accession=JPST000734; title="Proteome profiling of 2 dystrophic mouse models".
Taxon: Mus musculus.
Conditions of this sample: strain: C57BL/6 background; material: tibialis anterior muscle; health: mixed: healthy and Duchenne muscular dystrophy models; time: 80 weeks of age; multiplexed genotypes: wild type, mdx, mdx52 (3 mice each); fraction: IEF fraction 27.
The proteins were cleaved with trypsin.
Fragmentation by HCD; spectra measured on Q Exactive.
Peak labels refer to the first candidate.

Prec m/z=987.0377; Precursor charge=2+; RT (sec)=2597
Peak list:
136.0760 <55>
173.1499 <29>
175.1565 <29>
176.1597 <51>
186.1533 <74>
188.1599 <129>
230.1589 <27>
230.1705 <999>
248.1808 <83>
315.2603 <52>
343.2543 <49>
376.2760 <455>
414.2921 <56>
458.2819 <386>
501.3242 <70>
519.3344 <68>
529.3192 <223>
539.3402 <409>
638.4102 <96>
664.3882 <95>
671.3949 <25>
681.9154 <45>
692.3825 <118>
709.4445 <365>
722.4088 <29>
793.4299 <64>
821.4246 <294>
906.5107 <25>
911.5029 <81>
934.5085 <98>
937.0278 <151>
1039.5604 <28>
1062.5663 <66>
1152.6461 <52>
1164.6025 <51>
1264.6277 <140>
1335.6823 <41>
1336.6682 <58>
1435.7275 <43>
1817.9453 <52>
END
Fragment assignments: 376.2760 [y1 +K(+229.16)], 539.3402 [y2 +Y], 638.4102 [y3 +V], 709.4445 [y4 +A], 911.5029 [y6 +SD], 1039.5604 [y7 +Q], 1152.6461 [y8 +L], 458.2819 [b1 +(+229.16)-K(+100.02)], 529.3192 [b2 +A], 692.3825 [b3 +Y], 821.4246 [b4 +E], 934.5085 [b5 +L], 1062.5663 [b6 +Q], 1264.6277 [b8 +SD], 501.3242 [a2], 664.3882 [a3], 793.4299 [a4], 906.5107 [a5], 136.0760 [imm(Y)], 230.1705 [intact tag]
Best candidate: (+229.16)-K(+100.02)AYELQSDAVYK(+229.16) [90%]
PTMs: a TMT 6/10/11-plex tag on the N-terminus, succinylation on K1 and a TMT 6/10/11-plex tag on K12; Chemical formula: C84[13C]8H143N17[15N]2O28; Backbone bonds with an ion: 10 of 11; Protein match: Nebulin (Neb, A0A571BF58); Species: Mus musculus; Observed mass: 1972.061 Da; Residues the ladder does not order: S7-D8